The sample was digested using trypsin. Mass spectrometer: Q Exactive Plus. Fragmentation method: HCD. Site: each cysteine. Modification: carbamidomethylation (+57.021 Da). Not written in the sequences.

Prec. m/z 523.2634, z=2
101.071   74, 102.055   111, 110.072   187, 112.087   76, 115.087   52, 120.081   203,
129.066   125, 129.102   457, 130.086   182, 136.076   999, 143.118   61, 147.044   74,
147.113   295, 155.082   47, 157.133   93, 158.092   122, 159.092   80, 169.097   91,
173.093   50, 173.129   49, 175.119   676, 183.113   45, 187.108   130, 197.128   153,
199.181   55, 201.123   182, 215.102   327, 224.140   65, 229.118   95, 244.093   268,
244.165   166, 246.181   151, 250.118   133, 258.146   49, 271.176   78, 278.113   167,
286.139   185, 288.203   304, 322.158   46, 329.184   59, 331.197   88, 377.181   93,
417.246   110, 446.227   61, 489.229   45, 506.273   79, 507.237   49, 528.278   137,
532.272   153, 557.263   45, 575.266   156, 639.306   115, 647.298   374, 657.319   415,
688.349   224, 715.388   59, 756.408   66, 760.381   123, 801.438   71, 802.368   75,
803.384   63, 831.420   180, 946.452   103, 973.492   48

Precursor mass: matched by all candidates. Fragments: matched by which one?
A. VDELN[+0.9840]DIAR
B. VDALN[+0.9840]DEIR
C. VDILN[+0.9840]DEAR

Best fit: B
Matched b and y ions: 4 for A, 10 for B and 4 for C.

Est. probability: 0.99
Identified fragments:
102.055	imm. E
112.087	imm. R-NH3
158.092	y1-NH3
175.119	y1
187.108	a2
215.102	b2
258.146	a3
271.176	y2-NH3
286.139	b3
288.203	y2
417.246	y3
532.272	y4
647.298	y5
760.381	y6
831.420	y7
946.452	y8